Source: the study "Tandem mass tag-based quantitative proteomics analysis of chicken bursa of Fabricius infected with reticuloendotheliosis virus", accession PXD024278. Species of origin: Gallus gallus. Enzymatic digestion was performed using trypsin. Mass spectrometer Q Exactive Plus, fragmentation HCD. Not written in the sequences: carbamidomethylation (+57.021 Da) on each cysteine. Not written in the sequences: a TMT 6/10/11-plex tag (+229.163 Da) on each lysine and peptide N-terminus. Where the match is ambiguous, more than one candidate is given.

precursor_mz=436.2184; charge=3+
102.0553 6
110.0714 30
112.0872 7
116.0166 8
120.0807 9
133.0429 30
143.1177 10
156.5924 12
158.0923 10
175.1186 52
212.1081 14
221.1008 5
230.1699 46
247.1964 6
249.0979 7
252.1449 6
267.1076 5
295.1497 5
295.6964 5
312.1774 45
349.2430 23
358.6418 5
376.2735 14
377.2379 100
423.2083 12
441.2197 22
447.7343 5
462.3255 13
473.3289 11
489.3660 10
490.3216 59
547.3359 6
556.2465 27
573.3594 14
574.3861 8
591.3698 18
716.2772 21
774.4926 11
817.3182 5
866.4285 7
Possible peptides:
- FLTCDEHR (99%)
Mods: only the fixed ones
Elemental formula: C53[13C]4H88N15[15N]O17S
Precursor error: -0.4 ppm
Intensity explained: 85%
Backbone bonds with an ion: 7 of 7
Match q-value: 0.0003
Protein's organism: Gallus gallus
Observed mass: 1305.633 Da
Order taken from the database: none
Annotation: 102.0553 (immonium E), 110.0714 (immonium H), 112.0872 (immonium R-NH3), 120.0807 (immonium F), 133.0429 (immonium C(cam)), 156.5924 (y2²⁺), 158.0923 (y1-NH3), 175.1186 (y1), 212.1081 (y3-H2O²⁺), 230.1699 (cleaved tag), 249.0979 (internal EH-H2O), 267.1076 (internal EH), 295.1497 (y2-NH3), 312.1774 (y2), 349.2430 (a1), 358.6418 (y5²⁺), 377.2379 (b1), 423.2083 (y3-H2O), 441.2197 (y3), 462.3255 (a2), 490.3216 (b2), 556.2465 (y4), 573.3594 (b3-H2O), 591.3698 (b3), 716.2772 (y5), 817.3182 (y6), 866.4285 (b5)